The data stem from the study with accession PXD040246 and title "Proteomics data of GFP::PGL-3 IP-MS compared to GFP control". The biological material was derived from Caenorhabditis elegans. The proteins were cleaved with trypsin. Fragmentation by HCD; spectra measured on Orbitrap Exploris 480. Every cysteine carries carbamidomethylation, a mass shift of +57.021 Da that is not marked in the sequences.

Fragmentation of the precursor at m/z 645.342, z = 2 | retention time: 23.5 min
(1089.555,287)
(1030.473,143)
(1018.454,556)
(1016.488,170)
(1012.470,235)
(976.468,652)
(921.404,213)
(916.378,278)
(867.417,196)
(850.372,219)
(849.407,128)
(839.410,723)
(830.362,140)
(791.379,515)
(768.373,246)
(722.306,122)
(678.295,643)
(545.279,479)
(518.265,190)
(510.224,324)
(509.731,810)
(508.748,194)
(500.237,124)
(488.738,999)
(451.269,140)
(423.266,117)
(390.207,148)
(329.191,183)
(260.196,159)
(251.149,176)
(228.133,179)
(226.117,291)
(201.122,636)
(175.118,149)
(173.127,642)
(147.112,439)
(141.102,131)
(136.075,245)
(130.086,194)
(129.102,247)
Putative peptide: TVIHAEESYIK [almost certain]
Calculated monoisotopic mass: 1288.6663 Da
Matched intensity: 54%
Bonds covered: 7 of 10
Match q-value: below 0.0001
Neutral mass: 1288.669 Da
Fragment assignments:
(1089.555,287) <y9>
(1030.473,143) <b9>
(1018.454,556) <n/a>
(1016.488,170) <n/a>
(1012.470,235) <b9-H2O>
(976.468,652) <y8>
(921.404,213) <n/a>
(916.378,278) <n/a>
(867.417,196) <b8>
(850.372,219) <n/a>
(849.407,128) <b8-H2O>
(839.410,723) <y7>
(830.362,140) <n/a>
(791.379,515) <n/a>
(768.373,246) <y6>
(722.306,122) <n/a>
(678.295,643) <n/a>
(545.279,479) <y9++>
(518.265,190) <n/a>
(510.224,324) <n/a>
(509.731,810) <n/a>
(508.748,194) <n/a>
(500.237,124) <n/a>
(488.738,999) <y8++>
(451.269,140) <n/a>
(423.266,117) <n/a>
(390.207,148) <n/a>
(329.191,183) <n/a>
(260.196,159) <y2>
(251.149,176) <internal IH>
(228.133,179) <n/a>
(226.117,291) <n/a>
(201.122,636) <b2>
(175.118,149) <n/a>
(173.127,642) <a2>
(147.112,439) <y1>
(141.102,131) <n/a>
(136.075,245) <imm(Y)>
(130.086,194) <y1-NH3>
(129.102,247) <y1-H2O>